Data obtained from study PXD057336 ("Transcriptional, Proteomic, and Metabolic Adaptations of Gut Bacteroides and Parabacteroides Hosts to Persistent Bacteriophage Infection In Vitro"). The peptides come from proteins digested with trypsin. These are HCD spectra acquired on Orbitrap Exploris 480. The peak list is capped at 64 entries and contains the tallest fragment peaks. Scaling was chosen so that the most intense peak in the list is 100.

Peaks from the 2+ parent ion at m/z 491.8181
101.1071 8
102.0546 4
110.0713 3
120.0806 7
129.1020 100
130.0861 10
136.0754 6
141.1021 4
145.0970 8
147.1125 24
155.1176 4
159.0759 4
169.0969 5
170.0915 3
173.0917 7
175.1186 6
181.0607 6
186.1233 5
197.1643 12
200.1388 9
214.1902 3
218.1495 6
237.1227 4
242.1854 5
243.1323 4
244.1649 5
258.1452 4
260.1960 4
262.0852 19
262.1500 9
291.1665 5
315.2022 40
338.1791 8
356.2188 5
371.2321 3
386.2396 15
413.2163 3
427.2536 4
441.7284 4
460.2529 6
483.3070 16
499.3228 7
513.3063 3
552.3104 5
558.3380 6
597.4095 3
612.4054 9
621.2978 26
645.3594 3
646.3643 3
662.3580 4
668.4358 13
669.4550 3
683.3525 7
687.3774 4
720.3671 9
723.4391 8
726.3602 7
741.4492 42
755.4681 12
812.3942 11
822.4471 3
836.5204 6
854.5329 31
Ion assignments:
147.1125 → y1 +K
218.1495 → y2 +A
315.2022 → y3 +P
386.2396 → y4 +A
499.3228 → y5 +L
612.4054 → y6 +L
741.4492 → y7 +E
854.5329 → y8 +I
242.1854 → b2 +KI
371.2321 → b3 +E
668.4358 → b6 +LLA
836.5204 → b8 +PA
129.1020 → y1-18
130.0861 → y1-17
200.1388 → y2-18
723.4391 → y7-18
101.1071 → a1
214.1902 → a2
483.3070 → p-17^2
356.2188 → internal IEL
427.2536 → internal ELLA
102.0546 → E immonium
Candidate peptides:
1. KIELLAPAK: 99%
Calculated mass: 981.6223 Da
Precursor error: -0.6 ppm
Intensity explained: 58%
Bonds covered: 8 of 8
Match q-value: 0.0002
Order not fixed by the main ion series: none